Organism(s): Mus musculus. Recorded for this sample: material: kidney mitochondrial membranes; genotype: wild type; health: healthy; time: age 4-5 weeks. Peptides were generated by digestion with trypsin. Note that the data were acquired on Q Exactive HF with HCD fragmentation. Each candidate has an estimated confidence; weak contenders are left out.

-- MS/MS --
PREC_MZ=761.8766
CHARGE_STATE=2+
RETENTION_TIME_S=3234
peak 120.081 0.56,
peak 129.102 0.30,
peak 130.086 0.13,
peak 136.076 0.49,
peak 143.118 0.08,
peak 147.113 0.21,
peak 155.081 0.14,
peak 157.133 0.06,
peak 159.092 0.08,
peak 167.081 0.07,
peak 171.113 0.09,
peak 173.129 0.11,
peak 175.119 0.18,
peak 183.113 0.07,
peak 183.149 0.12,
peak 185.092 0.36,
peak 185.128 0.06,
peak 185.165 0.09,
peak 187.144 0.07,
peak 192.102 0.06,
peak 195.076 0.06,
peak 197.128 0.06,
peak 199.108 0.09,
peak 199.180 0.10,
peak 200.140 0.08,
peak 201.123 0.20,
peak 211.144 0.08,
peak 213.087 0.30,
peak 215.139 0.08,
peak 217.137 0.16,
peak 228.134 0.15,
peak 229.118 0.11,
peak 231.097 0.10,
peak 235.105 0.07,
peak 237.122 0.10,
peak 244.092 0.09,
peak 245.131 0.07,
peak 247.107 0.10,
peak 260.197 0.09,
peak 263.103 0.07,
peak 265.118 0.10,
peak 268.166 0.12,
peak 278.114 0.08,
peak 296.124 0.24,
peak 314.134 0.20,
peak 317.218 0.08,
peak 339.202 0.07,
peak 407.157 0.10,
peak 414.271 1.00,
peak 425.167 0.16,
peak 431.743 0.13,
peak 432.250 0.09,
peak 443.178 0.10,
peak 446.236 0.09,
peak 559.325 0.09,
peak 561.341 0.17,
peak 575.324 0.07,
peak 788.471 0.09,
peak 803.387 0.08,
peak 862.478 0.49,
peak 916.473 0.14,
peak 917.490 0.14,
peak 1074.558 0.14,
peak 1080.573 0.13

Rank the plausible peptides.
DPTEYENLFPGLK (very strong)

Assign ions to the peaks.
y1 +K (147.11) | y2 +L (260.20) | y3 +G (317.22) | y4 +P (414.27) | y5 +F (561.34) | y7 +NL (788.47) | y9 +YE (1080.57) | b2 +DP (213.09) | b3 +T (314.13) | b4 +E (443.18) | y1-H2O (129.10) | y1-NH3 (130.09) | b2-H2O (195.08) | b3-H2O (296.12) | b4-H2O (425.17) | a2 (185.09) | int. GL-CO (143.12) | int. PG (155.08) | int. GL (171.11) | int. PT (199.11) | int. NL-CO (200.14) | int. NL (228.13) | int. TE (231.10) | int. EN (244.09) | int. PGL (268.17) | int. YEN (407.16) | F immonium (120.08) | Y immonium (136.08)

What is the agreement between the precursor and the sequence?
Using the theoretical m/z of 761.8748, one obtains an error of +2.3 ppm.